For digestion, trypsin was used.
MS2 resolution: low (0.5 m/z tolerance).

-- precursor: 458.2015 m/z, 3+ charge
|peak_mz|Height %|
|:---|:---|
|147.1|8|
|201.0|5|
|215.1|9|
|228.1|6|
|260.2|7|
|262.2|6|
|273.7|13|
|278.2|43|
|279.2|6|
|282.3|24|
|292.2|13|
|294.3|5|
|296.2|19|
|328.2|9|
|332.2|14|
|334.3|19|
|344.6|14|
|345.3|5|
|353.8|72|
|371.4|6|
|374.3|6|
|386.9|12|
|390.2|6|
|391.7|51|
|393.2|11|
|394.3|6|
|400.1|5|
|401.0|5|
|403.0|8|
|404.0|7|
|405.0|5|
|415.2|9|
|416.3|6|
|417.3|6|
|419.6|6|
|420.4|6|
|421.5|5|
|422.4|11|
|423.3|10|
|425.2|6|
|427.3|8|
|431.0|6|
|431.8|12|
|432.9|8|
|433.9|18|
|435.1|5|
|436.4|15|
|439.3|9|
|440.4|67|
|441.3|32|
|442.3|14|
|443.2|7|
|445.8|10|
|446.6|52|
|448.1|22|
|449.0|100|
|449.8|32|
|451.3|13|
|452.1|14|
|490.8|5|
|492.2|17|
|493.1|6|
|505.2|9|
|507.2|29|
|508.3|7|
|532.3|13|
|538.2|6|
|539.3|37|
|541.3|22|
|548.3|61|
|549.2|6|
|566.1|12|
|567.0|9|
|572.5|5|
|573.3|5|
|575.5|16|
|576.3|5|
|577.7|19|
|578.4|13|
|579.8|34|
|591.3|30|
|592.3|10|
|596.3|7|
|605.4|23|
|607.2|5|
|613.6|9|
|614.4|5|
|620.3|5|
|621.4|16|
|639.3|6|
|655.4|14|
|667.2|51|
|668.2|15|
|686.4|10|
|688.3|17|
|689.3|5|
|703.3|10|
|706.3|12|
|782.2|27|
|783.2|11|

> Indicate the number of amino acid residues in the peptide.
Peptide length = 11 residues.

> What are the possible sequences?
- YKAEVDC[Carbamidomethyl]DNMK (confidence 99%)

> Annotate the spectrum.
{"147.1": "y1", "278.2": "y2", "292.2": "b2", "296.2": "b5^2", "334.3": "y5^2", "353.8": "b6^2", "391.7": "y6^2", "433.9": "b7^2", "492.2": "b4", "493.1": "b4 13C", "507.2": "y4", "508.3": "y4 13C", "539.3": "b9-18^2", "541.3": "y9^2", "548.3": "b9^2", "591.3": "b5", "592.3": "b5 13C", "613.6": "b10^2", "667.2": "y5", "668.2": "y5 13C", "688.3": "b6-18", "706.3": "b6", "782.2": "y6", "783.2": "y6 13C"}